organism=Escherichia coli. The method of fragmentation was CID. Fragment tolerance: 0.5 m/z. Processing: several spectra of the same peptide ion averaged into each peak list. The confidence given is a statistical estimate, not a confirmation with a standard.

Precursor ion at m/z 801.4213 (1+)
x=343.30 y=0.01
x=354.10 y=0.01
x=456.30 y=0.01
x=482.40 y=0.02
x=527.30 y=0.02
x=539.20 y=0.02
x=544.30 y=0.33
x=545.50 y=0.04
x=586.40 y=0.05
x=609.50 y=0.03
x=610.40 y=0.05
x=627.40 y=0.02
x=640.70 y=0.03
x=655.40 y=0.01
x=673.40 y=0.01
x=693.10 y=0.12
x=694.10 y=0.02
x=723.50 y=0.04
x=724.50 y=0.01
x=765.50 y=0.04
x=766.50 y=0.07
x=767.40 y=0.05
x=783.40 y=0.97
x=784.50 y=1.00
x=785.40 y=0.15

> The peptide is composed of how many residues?
7 residues.

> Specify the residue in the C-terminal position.
Arginine, symbol R.

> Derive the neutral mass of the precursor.
Multiplying (m/z − 1.00728) by 1 gives a neutral mass of 800.414 Da.

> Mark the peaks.
544.30 (y5); 783.40 (p-H2O); 784.50 (p-NH3)

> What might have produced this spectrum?
QELANAR, 0.99

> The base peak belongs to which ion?
What appears at m/z 784.50 is p-NH3, namely the whole peptide after loss of ammonia.

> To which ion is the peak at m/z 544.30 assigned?
The peak at m/z 544.30 comes from y5, that is, the last 5 residues (LANAR), charge 1+.

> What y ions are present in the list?
y5.